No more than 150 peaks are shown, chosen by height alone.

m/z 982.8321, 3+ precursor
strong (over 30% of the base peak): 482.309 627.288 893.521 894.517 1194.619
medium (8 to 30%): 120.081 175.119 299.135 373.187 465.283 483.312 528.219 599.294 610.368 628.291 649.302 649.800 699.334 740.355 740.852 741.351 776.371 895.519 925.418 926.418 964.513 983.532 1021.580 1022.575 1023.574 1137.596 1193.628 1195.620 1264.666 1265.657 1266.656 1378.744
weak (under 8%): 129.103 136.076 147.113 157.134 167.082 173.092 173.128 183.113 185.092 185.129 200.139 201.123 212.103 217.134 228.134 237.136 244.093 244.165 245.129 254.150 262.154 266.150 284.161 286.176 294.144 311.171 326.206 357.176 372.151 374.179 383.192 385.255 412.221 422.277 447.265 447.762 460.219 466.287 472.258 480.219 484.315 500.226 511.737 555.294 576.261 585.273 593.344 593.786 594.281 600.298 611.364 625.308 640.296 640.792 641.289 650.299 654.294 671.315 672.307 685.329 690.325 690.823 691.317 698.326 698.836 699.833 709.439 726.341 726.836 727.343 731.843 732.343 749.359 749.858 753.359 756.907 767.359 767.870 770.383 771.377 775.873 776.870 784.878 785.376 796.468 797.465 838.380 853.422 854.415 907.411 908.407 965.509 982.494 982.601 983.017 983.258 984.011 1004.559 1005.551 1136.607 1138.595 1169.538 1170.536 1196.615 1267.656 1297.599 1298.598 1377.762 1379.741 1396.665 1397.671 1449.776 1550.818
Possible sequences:
  FGGEHVPNSPFQVTALAGDQ[Deamidated]PSVQPPLR 65%
  FGGEHVPNSPFQVTALAGDQPSVQPPLR picked at isotope +1 5%
A deamidated peptide is hard to tell from a heavier isotope of the unmodified one.
Peak assignments, assuming the first: 120.081 -> imm(F), 157.134 -> int AL-CO, 167.082 -> int SP-H2O, 173.092 -> int TA, 173.128 -> int VT-CO, 175.119 -> y1+, 183.113 -> int VT-H2O, 185.092 -> int SP, 185.129 -> int AL, 200.139 -> int QV-CO, 201.123 -> int VT, 212.103 -> int PN, 217.134 -> int PF-CO, 228.134 -> int QV, 237.136 -> int HV, 244.093 -> int GGE, 245.129 -> int PF, 266.150 -> int PSV-H2O, 284.161 -> int PSV, 286.176 -> int TAL, 299.135 -> int PNS, 311.171 -> int VPN, 357.176 -> int LAGD, 373.187 -> int PFQ, 385.255 -> y3+, 412.221 -> int PSVQ, 447.265 -> y8++, 460.219 -> int SPFQ, 465.283 -> y4-NH3+, 466.287 -> y4-NH3+ M+1, 472.258 -> int PFQV, 482.309 -> y4+, 483.312 -> y4+ M+1, 484.315 -> y4+ M+2, 500.226 -> a5+, 511.737 -> b10++, 528.219 -> b5+, 585.273 -> b11++, 593.344 -> y5-NH3+, 599.294 -> a6+, 600.298 -> a6+ M+1, 610.368 -> y5+, 627.288 -> b6+, 628.291 -> b6+ M+1, 640.296 -> b12-H2O++, 640.792 -> b12-NH3++, 641.289 -> b12-NH3++ M+1, 649.302 -> b12++, 649.800 -> b12++ M+1, 650.299 -> b12++ M+2, 671.315 -> int PNSPFQ, 690.325 -> b13-NH3++, 690.823 -> b13-NH3++ M+1, 698.836 -> b13++, 699.334 -> b13++ M+1, 699.833 -> b13++ M+2, 709.439 -> y6+, 740.355 -> b14-H2O++, 740.852 -> b14-NH3++, 741.351 -> b14-NH3++ M+1, 749.359 -> b14++, 749.858 -> b14++ M+1, 775.873 -> b15-H2O++, 776.371 -> b15-NH3++, 776.870 -> b15-NH3++ M+1, 784.878 -> b15++, 785.376 -> b15++ M+1, 796.468 -> y7+, 797.465 -> y7+ M+1, 838.380 -> b8+, 893.521 -> y8+, 894.517 -> y8+ M+1, 895.519 -> y8+ M+2, 907.411 -> b9-H2O+, 908.407 -> b9-H2O+ M+1, 925.418 -> b9+, 926.418 -> b9+ M+1, 1004.559 -> y9-H2O+, 1137.596 -> y10+, 1138.595 -> y10+ M+1, 1169.538 -> b11+, 1170.536 -> b11+ M+1, 1194.619 -> y11+, 1195.620 -> y11+ M+1, 1196.615 -> y11+ M+2, 1265.657 -> y12+, 1266.656 -> y12+ M+1, 1267.656 -> y12+ M+2, 1297.599 -> b12+, 1298.598 -> b12+ M+1, 1378.744 -> y13+, 1379.741 -> y13+ M+1, 1396.665 -> b13+, 1397.671 -> b13+ M+1, 1449.776 -> y14+, 1550.818 -> y15+

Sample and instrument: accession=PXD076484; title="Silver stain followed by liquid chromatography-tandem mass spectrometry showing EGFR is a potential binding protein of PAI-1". The specimen is from Homo sapiens. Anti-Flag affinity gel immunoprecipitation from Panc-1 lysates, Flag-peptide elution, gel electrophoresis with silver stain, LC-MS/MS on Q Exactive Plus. Recorded for this sample: strain: Panc-1; material: pancreatic ductal adenocarcinoma cells; treatment: pull-down with bait Flag-PAI-1; extract: anti-Flag immunoprecipitate. For digestion, trypsin was used. Instrument: Q Exactive Plus, HCD.